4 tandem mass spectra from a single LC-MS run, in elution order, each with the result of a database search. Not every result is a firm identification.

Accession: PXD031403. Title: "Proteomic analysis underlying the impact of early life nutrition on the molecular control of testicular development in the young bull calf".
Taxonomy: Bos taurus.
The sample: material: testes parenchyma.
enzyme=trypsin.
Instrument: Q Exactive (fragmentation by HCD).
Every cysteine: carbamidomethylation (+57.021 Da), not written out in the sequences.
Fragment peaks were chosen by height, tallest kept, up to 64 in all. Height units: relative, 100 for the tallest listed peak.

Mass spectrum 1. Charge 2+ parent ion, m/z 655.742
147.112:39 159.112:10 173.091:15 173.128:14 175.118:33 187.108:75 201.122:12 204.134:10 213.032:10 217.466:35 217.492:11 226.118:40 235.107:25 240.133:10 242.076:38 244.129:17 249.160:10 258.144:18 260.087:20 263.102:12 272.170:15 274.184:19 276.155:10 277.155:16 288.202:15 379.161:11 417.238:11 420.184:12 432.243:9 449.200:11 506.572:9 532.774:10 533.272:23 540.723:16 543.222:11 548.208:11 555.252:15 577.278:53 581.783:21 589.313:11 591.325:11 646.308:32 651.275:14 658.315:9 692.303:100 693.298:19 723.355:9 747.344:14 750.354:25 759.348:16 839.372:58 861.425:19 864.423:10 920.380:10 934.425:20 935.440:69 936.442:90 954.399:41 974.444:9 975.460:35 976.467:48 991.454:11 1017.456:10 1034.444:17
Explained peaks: -
Assignment: unknown

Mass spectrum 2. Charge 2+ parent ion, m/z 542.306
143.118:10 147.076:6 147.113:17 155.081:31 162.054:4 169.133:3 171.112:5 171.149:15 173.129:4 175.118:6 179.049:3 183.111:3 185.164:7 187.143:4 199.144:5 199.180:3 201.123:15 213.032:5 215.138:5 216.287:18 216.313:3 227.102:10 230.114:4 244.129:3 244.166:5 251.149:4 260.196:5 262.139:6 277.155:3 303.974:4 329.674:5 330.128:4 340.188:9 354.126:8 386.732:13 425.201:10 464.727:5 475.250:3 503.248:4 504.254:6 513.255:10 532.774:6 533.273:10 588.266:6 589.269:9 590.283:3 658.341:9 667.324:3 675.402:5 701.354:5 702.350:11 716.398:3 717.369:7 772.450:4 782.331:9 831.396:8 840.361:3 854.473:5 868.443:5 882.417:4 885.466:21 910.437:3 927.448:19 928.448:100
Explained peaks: -
Assignment: no peptide assigned

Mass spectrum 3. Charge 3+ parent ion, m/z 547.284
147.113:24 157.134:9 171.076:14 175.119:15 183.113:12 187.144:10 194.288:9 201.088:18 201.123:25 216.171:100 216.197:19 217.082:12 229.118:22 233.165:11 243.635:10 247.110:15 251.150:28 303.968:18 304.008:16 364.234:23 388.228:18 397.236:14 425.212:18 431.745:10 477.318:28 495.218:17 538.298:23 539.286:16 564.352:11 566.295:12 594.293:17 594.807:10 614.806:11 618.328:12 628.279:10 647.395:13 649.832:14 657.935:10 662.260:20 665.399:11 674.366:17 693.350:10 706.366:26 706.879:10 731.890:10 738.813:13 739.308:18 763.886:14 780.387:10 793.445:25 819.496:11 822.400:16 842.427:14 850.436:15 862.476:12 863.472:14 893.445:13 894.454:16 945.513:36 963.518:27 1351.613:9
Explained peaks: -
Assignment: no peptide assigned

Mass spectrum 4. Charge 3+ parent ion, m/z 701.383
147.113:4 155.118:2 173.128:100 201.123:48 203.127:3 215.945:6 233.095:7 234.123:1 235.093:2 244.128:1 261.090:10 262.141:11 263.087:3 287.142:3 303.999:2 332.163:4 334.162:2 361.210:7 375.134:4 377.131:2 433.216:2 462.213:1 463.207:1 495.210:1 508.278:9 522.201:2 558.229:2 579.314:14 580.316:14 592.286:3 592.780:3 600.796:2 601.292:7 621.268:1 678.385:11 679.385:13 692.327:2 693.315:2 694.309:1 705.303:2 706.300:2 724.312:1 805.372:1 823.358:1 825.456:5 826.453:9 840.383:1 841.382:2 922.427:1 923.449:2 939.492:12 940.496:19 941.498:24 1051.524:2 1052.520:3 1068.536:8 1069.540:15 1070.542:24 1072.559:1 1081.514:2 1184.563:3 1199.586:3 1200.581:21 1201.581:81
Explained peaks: -
Assignment: none found
Seems to contain ions of: TVMENFVAFVDK (2+, m/z 700.35): y1 147.11, b2 201.12, y2 262.14, b3 332.16, y3 361.21, y4 508.28, y5 579.31, y6 678.39, y7 825.46, y8 939.49, y9 1068.54